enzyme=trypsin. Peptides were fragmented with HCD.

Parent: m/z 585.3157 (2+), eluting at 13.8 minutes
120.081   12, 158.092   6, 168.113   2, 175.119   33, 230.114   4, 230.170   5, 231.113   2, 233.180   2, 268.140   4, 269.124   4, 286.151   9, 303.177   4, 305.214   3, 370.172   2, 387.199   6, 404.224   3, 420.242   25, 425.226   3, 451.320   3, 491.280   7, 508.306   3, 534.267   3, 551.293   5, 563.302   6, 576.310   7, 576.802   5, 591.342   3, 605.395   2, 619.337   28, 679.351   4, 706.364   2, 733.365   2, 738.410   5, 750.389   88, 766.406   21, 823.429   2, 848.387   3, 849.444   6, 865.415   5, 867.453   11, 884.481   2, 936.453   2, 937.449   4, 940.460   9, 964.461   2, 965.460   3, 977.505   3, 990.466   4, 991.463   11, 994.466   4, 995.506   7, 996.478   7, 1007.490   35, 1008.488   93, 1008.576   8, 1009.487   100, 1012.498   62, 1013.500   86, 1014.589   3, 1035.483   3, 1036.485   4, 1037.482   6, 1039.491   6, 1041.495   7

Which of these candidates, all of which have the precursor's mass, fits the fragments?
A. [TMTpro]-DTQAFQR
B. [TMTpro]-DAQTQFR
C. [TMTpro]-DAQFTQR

C.

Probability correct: 0.99
Assigned peaks:
175.12  y(1) +R
303.18  y(2) +Q
404.22  y(3) +T
551.29  y(4) +F
679.35  y(5) +Q
750.39  y(6) +A
420.24  b(1) +[TMTpro]-D
491.28  b(2) +A
619.34  b(3) +Q
766.41  b(4) +F
867.45  b(5) +T
995.51  b(6) +Q
158.09  y(1)-NH3
286.15  y(2)-NH3
387.20  y(3)-NH3
534.27  y(4)-NH3
733.37  y(6)-NH3
849.44  b(5)-H2O
977.51  b(6)-H2O
591.34  a(3)
738.41  a(4)
576.31  prec-H2O 2+
576.80  prec-NH3 2+
120.08  immonium F
305.21  tag ion